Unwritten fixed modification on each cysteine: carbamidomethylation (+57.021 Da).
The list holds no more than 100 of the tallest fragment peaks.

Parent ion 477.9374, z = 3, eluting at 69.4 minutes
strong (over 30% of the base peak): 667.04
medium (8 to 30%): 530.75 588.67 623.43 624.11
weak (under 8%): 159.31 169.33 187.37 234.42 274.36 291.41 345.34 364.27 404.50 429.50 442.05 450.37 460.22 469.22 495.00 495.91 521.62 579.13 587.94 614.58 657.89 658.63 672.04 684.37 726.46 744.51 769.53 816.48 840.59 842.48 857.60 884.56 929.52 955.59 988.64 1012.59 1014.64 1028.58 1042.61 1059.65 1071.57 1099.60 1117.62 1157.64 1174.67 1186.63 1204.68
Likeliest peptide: VSADAMLRALLGSK
Probability: 0.99
Alternative assignments: none
Modifications: none
Chemical formula: C61H110N18O19S
Theoretical neutral mass: 1430.7915 Da
Bonds covered: 10 of 13
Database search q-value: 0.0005
Source protein: Troponin I, slow skeletal muscle (TNNI1, A0ABM5G6G3)
Location: 97-110
Protein's organism: Pogona vitticeps
Neutral mass: 1430.790 Da
Order taken from the database: R8-L10, S13-K14
Fragment matches: 234.42 (y2), 291.41 (y3), 404.50 (y4), 744.51 (y7), 857.60 (y8), 988.64 (y9), 495.00 (y9²⁺), 1059.65 (y10), 530.75 (y10²⁺), 1174.67 (y11), 587.94 (y11²⁺), 623.43 (y12²⁺), 667.04 (y13²⁺), 1028.58 (b10), 1042.61 (y10-NH3), 657.89 (y13-H2O²⁺), 159.31 (a2)

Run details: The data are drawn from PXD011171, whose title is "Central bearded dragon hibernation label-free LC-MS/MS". Origin (species): Pogona vitticeps. The protein sample was treated with trypsin for digestion. Instrument | Orbitrap Fusion Lumos. Expect fragment mass errors of up to 0.5 m/z.